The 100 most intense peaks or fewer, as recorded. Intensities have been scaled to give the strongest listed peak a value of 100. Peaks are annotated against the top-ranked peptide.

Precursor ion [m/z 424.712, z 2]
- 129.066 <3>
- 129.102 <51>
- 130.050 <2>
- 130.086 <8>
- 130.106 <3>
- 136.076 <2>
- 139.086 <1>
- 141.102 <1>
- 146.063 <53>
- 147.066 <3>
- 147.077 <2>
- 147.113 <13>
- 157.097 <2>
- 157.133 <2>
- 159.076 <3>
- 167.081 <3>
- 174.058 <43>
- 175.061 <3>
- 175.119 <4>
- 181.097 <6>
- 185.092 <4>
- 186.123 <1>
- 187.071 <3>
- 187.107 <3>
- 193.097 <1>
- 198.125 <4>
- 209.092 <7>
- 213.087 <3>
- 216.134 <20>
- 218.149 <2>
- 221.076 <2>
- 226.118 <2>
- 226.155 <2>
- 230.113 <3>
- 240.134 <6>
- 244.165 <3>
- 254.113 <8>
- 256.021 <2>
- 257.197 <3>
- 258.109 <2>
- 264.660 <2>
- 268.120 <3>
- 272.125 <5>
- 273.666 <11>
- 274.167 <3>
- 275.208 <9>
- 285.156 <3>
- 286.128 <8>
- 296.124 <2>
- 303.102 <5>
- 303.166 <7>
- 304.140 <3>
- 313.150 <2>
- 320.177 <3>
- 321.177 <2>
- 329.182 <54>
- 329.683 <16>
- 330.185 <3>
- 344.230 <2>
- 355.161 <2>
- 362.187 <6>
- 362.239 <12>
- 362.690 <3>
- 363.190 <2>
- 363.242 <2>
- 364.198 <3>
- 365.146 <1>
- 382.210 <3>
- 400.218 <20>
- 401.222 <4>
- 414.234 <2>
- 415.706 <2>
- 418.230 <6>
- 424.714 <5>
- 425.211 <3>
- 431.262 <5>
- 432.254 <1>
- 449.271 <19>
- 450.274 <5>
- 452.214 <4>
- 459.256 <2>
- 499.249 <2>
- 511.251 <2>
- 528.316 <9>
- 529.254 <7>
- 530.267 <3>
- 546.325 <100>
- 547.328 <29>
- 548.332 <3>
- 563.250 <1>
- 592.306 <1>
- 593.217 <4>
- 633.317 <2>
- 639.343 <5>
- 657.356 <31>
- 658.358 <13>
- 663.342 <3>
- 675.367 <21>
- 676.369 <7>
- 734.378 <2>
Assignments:
| m/z | ion |
|---|---|
| 147.11 | y1 +K |
| 275.21 | y2 +K |
| 362.24 | y3 +S |
| 449.27 | y4 +S |
| 546.33 | y5 +P |
| 273.67 | y5²⁺ |
| 675.37 | y6 +E |
| 174.06 | b1 +[+42.0106]-M |
| 303.10 | b2 +E |
| 129.10 | y1-H2O |
| 130.09 | y1-NH3 |
| 257.20 | y2-H2O |
| 344.23 | y3-H2O |
| 431.26 | y4-H2O |
| 216.13 | y4-H2O²⁺ |
| 528.32 | y5-H2O |
| 264.66 | y5-H2O²⁺ |
| 657.36 | y6-H2O |
| 329.18 | y6-H2O²⁺ |
| 146.06 | a1 |
| 415.71 | parent-H2O²⁺ |
| 424.71 | parent²⁺ |
| 157.10 | PS-CO internal |
| 167.08 | PS-H2O internal |
| 185.09 | PS internal |
| 254.11 | PSS-H2O internal |
| 272.13 | PSS internal |
| 285.16 | SSK-H2O internal |
| 303.17 | SSK internal |
| 400.22 | PSSK internal |
| 130.11 | y1-H2O isotope |
| 147.07 | a1 isotope |
| 175.06 | b1 isotope |
| 274.17 | y5²⁺ isotope |
| 329.68 | y6-H2O²⁺ isotope |
| 330.19 | y6-H2O²⁺ 2nd isotope |
| 363.24 | y3 isotope |
| 401.22 | PSSK internal isotope |
| 425.21 | parent²⁺ isotope |
| 450.27 | y4 isotope |
| 547.33 | y5 isotope |
| 548.33 | y5 2nd isotope |
| 658.36 | y6-H2O isotope |
| 676.37 | y6 isotope |
What it could be:
  [+42.0106]-MEPSSKK (high, 99%)
Matched intensity: 80%; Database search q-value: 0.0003; Protein match: Solute carrier family 2, facilitated glucose transporter member 1 (SLC2A1, P11166); Location: 1-7; Species: Homo sapiens; Precursor neutral mass: 847.409 Da; Stretches of unproven order: none

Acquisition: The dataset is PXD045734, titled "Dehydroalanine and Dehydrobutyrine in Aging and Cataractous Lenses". The sample was taken from Homo sapiens. The sample: material: lens fiber cells; extract: urea-insoluble fraction. Protein cleavage by trypsin. The peptide ions were fragmented by HCD; the mass spectrometer was Q Exactive.